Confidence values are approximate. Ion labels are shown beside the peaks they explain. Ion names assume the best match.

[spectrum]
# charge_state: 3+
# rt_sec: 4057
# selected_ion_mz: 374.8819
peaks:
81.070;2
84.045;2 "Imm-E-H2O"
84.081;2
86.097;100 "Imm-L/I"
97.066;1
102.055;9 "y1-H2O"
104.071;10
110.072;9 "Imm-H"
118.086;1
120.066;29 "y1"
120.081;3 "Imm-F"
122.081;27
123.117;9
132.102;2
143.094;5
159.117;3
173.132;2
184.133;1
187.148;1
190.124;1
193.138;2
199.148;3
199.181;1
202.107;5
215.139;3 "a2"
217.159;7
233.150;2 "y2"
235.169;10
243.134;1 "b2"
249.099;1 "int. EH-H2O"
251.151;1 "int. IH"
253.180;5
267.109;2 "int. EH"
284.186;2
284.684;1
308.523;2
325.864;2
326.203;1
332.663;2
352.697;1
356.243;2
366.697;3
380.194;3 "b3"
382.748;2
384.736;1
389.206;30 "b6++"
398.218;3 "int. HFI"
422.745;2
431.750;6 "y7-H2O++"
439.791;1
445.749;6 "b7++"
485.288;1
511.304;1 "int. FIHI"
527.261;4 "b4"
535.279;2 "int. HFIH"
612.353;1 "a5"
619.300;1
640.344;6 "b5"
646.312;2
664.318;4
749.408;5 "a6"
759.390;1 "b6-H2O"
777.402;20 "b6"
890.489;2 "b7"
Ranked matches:
1. IEHFIHIIT (0.70)
2. IEHFIHLIT (0.30)
Observed mass: 1121.624 Da

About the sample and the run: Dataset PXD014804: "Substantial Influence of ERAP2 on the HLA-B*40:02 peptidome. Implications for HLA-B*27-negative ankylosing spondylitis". Sample: Homo sapiens. Experimental condition: strain: HMy2.C1R transfected with HLA-B*40:02; material: B lymphoblastoid cells; extract: HLA class I-bound peptides (W6/32 immunoaffinity, acid elution). Digestion: none; peptides measured without protease treatment. Mass spectrometer Q Exactive, fragmentation HCD.